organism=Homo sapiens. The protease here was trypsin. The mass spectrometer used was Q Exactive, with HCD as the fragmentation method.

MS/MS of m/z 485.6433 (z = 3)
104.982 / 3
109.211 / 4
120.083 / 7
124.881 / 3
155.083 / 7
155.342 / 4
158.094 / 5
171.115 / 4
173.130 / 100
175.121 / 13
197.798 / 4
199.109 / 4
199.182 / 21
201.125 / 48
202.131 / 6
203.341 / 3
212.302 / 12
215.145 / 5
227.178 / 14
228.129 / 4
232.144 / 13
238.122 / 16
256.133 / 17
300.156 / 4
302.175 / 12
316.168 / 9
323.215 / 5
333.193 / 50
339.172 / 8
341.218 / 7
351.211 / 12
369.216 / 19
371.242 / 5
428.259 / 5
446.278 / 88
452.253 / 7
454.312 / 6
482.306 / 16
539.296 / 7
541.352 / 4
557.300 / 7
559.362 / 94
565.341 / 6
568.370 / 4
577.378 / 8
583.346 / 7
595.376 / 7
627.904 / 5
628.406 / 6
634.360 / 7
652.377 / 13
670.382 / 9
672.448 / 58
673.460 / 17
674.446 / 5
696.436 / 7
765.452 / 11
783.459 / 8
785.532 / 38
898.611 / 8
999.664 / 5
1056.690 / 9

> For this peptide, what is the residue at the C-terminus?
R = arginine.

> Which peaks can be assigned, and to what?
y1 = 175.121 | y2 = 232.144 | y3 = 333.193 | y4 = 446.278 | y5 = 559.362 | y6 = 672.448 | y7 = 785.532 | y8 = 898.611 | y9 = 999.664 | y10 = 1056.690 | y11^2 = 577.378 | y12^2 = 627.904 | b2 = 201.125 | b3 = 302.175 | b6 = 557.300 | b7 = 670.382 | y1-17 = 158.094 | y3-17 = 316.168 | y5-18 = 541.352 | y11-18^2 = 568.370 | b6-18 = 539.296 | b7-18 = 652.377 | b8-18 = 765.452 | a2 = 173.130 | int PG = 155.083 | int TP-28 = 171.115 | int TP = 199.109 | int IL-28 = 199.182 | int IL = 227.178 | int TPG-18 = 238.122 | int TPG = 256.133 | int ITPG = 369.216 | int PGTIL = 482.306 | b2 13C = 202.131 | y12^2 13C = 628.406

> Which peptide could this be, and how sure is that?
SITPGTILIILTGR
P(correct): 99%
Also possible: none

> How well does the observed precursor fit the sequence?
Calculation gives m/z 485.6362, hence an error of +14.6 ppm.

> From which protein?
Large ribosomal subunit protein eL6 (RPL6, Q02878), residues 143 to 156.